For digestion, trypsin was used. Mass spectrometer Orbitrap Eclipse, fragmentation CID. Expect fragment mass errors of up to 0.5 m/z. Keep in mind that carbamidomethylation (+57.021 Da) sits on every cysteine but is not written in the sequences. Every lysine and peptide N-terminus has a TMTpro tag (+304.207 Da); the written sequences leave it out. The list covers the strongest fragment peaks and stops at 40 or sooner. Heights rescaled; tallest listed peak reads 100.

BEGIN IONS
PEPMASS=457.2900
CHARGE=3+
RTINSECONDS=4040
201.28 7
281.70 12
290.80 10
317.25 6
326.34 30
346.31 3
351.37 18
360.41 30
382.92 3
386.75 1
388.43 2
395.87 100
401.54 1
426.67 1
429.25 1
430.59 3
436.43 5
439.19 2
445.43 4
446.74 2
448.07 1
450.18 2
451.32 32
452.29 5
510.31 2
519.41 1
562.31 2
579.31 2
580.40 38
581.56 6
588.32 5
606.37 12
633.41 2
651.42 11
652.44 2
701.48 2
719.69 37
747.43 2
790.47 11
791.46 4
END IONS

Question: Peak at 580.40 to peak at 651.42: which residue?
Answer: Peak-to-peak difference 71.02; matches alanine (A), residue mass 71.04.

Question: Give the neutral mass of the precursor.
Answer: That works out to 1368.848 Da: (m/z − 1.00728) × 3.

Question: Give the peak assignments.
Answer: b5^2+ 395.87; y2 580.40; y1 451.32; y3^2+ 326.34; b4^2+ 360.41; b4-H2O^2+ 351.37; b3 606.37; b5 790.47; y3 651.42; y2^2+ 290.80; y2 iso1 581.56; b3-H2O 588.32; y1 iso1 452.29; b5 iso1 791.46; y4^2+ 382.92; y2-H2O 562.31; y3-H2O 633.41; y3 iso1 652.44

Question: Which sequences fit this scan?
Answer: LTSIAEK (almost certain, 98%)

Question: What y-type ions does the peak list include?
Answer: y1, y2, y3 and y4.

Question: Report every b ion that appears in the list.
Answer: b3, b4 and b5.